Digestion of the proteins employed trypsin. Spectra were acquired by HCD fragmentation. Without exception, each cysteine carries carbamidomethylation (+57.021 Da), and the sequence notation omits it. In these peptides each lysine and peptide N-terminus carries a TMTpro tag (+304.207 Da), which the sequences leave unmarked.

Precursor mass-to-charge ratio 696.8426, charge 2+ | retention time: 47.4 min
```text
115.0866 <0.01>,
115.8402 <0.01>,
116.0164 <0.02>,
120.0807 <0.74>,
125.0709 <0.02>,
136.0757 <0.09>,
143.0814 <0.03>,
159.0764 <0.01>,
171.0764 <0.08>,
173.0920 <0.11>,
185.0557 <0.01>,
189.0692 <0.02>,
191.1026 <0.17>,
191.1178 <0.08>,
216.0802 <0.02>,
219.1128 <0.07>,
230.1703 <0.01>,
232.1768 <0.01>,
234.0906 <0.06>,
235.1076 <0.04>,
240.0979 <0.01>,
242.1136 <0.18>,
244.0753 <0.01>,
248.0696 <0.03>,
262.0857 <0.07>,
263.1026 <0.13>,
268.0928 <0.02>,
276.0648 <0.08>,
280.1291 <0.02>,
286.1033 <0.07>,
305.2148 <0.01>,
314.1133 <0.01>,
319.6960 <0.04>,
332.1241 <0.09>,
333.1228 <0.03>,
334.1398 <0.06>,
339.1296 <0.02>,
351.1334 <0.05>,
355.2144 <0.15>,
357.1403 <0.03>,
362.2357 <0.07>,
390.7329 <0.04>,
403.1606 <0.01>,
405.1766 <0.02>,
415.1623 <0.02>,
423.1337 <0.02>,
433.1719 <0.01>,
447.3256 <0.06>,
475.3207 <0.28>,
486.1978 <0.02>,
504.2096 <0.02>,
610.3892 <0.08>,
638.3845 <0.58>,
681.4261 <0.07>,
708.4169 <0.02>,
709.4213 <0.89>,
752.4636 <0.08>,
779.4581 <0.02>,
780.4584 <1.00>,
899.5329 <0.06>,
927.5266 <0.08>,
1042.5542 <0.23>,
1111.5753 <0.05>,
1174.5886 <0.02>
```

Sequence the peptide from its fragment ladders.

The precursor ion at m/z 696.8426 carries charge 2+, so its neutral mass is 1391.671 Da.

b ladder from the N-terminus, baseline proton = 1.007:
b1 362.2357: +361.2284 = G with the terminal +304.21
b2 475.3207: +113.0850 = L/I
b3 638.3845: +163.0638 = Y
b4 709.4213: +71.0368 = A
b5 780.4584: +71.0371 = A
b6 927.5266: +147.0682 = F
b7 1042.5542: +115.0276 = D
End of the b ladder to MH+ - H2O: 332.11 = an unresolved gap

Reading, N- to C-terminus: GLYAAFD{332.11} (unresolved stretches are given as masses). L = Leu or Ile.

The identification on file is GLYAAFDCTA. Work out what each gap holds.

- C(+57.02)TA: calculated 332.115, observed 332.11
Total: 1391.672 Da calculated, 1391.671 Da from the precursor.

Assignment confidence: confident
Annotated peaks: {"int. AA-CO": 115.0866, "imm(F)": 120.0807, "imm(Y)": 136.0757, "int. AA": 143.0814, "y2-H2O": 173.0920, "y2": 191.1026, "int. AF-CO": 191.1178, "int. AF": 219.1128, "int. CT-CO": 234.0906, "int. YA": 235.1076, "int. CT-H2O": 244.0753, "int. DC-CO": 248.0696, "int. CT": 262.0857, "int. FD": 263.1026, "int. DC": 276.0648, "tag ion": 305.2148, "y3-H2O": 333.1228, "int. AFD": 334.1398, "y3": 351.1334, "b1": 362.2357, "int. AAFD": 405.1766, "int. FDC": 423.1337, "a2": 447.3256, "b2": 475.3207, "a3": 610.3892, "b3": 638.3845, "a4": 681.4261, "b4": 709.4213, "a5": 752.4636, "b5": 780.4584, "a6": 899.5329, "b6": 927.5266, "b7": 1042.5542}